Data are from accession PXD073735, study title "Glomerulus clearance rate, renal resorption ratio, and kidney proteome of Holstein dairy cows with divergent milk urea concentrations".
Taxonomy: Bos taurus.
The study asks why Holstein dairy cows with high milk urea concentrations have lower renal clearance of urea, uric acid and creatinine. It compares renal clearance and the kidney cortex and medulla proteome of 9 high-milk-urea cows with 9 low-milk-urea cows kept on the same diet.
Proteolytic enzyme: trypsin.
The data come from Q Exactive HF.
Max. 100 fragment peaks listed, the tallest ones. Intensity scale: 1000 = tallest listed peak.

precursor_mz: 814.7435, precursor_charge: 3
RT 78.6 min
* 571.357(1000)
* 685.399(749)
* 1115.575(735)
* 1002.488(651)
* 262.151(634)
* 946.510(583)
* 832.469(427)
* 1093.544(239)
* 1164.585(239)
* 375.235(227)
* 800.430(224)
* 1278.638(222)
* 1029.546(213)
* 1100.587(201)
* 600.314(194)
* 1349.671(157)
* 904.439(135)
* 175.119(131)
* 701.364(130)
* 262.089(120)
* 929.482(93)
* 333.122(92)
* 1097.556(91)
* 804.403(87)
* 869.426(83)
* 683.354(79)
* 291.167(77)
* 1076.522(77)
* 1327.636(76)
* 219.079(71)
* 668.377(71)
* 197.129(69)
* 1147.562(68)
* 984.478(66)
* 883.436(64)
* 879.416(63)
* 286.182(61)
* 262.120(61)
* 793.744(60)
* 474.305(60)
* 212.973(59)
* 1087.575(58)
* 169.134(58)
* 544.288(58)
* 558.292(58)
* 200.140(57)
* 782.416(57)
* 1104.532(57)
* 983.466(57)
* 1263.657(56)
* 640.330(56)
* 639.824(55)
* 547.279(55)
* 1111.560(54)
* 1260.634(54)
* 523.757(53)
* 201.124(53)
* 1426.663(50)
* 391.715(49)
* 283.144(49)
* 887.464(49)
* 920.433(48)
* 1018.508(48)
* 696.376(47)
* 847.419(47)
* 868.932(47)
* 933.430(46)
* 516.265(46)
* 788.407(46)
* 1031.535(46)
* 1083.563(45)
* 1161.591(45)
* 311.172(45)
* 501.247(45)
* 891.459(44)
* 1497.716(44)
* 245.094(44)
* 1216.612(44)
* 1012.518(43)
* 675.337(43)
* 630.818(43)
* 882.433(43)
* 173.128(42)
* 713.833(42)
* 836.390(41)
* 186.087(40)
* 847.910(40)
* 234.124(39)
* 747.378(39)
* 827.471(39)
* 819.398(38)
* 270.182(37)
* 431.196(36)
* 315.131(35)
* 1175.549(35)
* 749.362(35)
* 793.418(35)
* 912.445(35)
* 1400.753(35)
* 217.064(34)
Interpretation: KGWEVTVSDLYAM(+15.99)NFNPVISR (almost certain)
Precursor error: +1.5 ppm
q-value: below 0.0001
Protein match: NAD(P)H dehydrogenase [quinone] 1 (NQO1, A0AAA9TJ11)
Precursor neutral mass: 2441.209 Da
Explained peaks:
* 571.357 = y5
* 685.399 = y6
* 1115.575 = b10
* 1002.488 = b9
* 262.151 = y2
* 946.510 = y8
* 832.469 = y7
* 1093.544 = y9
* 1164.585 = y10
* 375.235 = y3
* 800.430 = b7
* 1278.638 = b11
* 1029.546 = y9-CH4SO
* 1100.587 = y10-CH4SO
* 600.314 = b5
* 1349.671 = b12
* 175.119 = y1
* 701.364 = b6
* 929.482 = y8-NH3
* 333.122 = internal AM(+15.99)N
* 1097.556 = b10-H2O
* 683.354 = b6-H2O
* 1076.522 = y9-NH3
* 1327.636 = y11
* 219.079 = internal AM(+15.99)
* 668.377 = y6-NH3
* 197.129 = internal PV
* 1147.562 = y10-NH3
* 984.478 = b9-H2O
* 879.416 = b15++
* 286.182 = y5++
* 262.120 = internal NF
* 474.305 = y4
* 1087.575 = a10
* 169.134 = internal PV-CO
* 558.292 = b10++
* 782.416 = b7-H2O
* 1263.657 = y11-CH4SO
* 640.330 = b11++ 13C
* 639.824 = b11++
* 547.279 = y9++
* 1260.634 = b11-H2O
* 201.124 = internal VT
* 391.715 = b7-H2O++
* 887.464 = b8
* 311.172 = internal NPV
* 501.247 = b4
* 675.337 = b12++
* 630.818 = b11-H2O++
* 173.128 = internal VT-CO
* 234.124 = internal NF-CO